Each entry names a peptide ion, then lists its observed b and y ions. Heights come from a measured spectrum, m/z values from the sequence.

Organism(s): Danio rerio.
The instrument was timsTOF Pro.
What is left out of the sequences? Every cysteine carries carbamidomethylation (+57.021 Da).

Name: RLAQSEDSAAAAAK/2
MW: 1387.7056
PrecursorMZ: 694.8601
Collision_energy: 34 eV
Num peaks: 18
218.1499 69 y(2)+
289.1870 100 y(3)+
341.2296 18 b(3)+
360.2242 61 y(4)+
431.2613 43 y(5)+
469.2881 15 b(4)+
502.2984 30 y(6)+
556.3202 74 b(5)+
589.3304 89 y(7)+
685.3628 18 b(6)+
704.3574 34 y(8)+
800.3897 72 b(7)+
833.4000 15 y(9)+
887.4218 33 b(8)+
958.4589 41 b(9)+
1029.4960 26 b(10)+
1100.5331 34 b(11)+
1171.5702 15 b(12)+

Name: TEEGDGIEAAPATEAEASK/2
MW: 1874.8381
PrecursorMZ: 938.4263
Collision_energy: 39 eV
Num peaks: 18
305.1819 71 y(3)+
360.1401 96 b(3)+
417.1616 40 b(4)+
434.2245 51 y(4)+
505.2617 21 y(5)+
532.1885 100 b(5)+
589.2100 30 b(6)+
634.3043 29 y(6)+
702.2941 47 b(7)+
735.3519 52 y(7)+
806.3890 26 y(8)+
831.3367 39 b(8)+
902.3738 40 b(9)+
903.4418 81 y(9)+
973.4109 13 b(10)+
974.4789 64 y(10)+
1045.5160 42 y(11)+
1174.5586 49 y(12)+

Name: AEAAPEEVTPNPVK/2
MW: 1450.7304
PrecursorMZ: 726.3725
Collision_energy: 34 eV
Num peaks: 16
201.0870 50 b(2)+
272.1241 100 b(3)+
343.1612 47 b(4)+
343.2340 39 y(3)+
440.2140 45 b(5)+
457.2769 9 y(4)+
554.3297 60 y(5)+
569.2566 18 b(6)+
655.3774 34 y(6)+
698.2991 18 b(7)+
754.4457 26 y(7)+
797.3676 24 b(8)+
883.4883 51 y(8)+
1012.5309 9 y(9)+
1109.5837 21 y(10)+
1180.6208 39 y(11)+

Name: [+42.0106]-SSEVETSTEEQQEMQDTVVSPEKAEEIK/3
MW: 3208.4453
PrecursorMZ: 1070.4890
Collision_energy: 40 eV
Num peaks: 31
260.1969 82 y(2)+
346.1245 66 b(3)+
445.1929 100 b(4)+
472.2584 60 y(8)++
515.7744 48 y(9)++
518.2820 19 y(4)+
565.3086 43 y(10)++
574.2355 66 b(5)+
589.3192 34 y(5)+
614.8428 26 y(11)++
675.2832 63 b(6)+
717.4141 33 y(6)+
722.8801 47 y(13)++
762.3152 18 b(7)+
786.9094 25 y(14)++
852.4296 52 y(15)++
863.3629 25 b(8)+
916.9509 43 y(16)++
943.5095 16 y(8)+
980.9802 50 y(17)++
992.4055 37 b(9)+
1030.5415 18 y(9)+
1045.0095 34 y(18)++
1109.5309 60 y(19)++
1174.0521 43 y(20)++
1224.5759 18 y(21)++
1228.6783 9 y(11)+
1268.0919 37 y(22)++
1318.6158 30 y(23)++
1383.1371 39 y(24)++
1432.6713 38 y(25)++

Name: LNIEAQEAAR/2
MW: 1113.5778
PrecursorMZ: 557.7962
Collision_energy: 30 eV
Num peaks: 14
228.1343 78 b(2)+
246.1561 34 y(2)+
317.1932 31 y(3)+
341.2183 13 b(3)+
446.2358 98 y(4)+
470.2609 12 b(4)+
541.2980 20 b(5)+
574.2944 44 y(5)+
645.3315 92 y(6)+
669.3566 11 b(6)+
774.3741 100 y(7)+
869.4363 13 b(8)+
887.4581 75 y(8)+
1001.5010 23 y(9)+

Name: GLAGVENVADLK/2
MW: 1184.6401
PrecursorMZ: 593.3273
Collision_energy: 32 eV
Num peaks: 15
242.1499 42 b(3)+
260.1969 63 y(2)+
299.1714 29 b(4)+
375.2238 100 y(3)+
398.2398 78 b(5)+
446.2609 61 y(4)+
527.2824 18 b(6)+
545.3293 42 y(5)+
641.3253 40 b(7)+
659.3723 41 y(6)+
788.4149 82 y(7)+
811.4308 23 b(9)+
887.4833 31 y(8)+
944.5048 63 y(9)+
1015.5419 43 y(10)+

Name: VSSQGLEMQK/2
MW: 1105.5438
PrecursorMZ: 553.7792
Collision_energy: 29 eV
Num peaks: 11
402.1983 100 b(4)+
406.2119 49 y(3)+
459.2198 61 b(5)+
535.2545 75 y(4)+
572.3038 67 b(6)+
648.3385 71 y(5)+
705.3600 39 y(6)+
832.3869 20 b(8)+
833.4186 37 y(7)+
920.4506 78 y(8)+
1007.4826 53 y(9)+

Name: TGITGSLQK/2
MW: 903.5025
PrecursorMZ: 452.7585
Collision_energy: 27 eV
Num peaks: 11
272.1605 6 b(3)+
275.1714 14 y(2)+
373.2082 9 b(4)+
388.2554 8 y(3)+
475.2875 8 y(4)+
517.2617 1 b(6)+
532.3090 45 y(5)+
630.3457 4 b(7)+
633.3566 100 y(6)+
746.4407 11 y(7)+
803.4622 8 y(8)+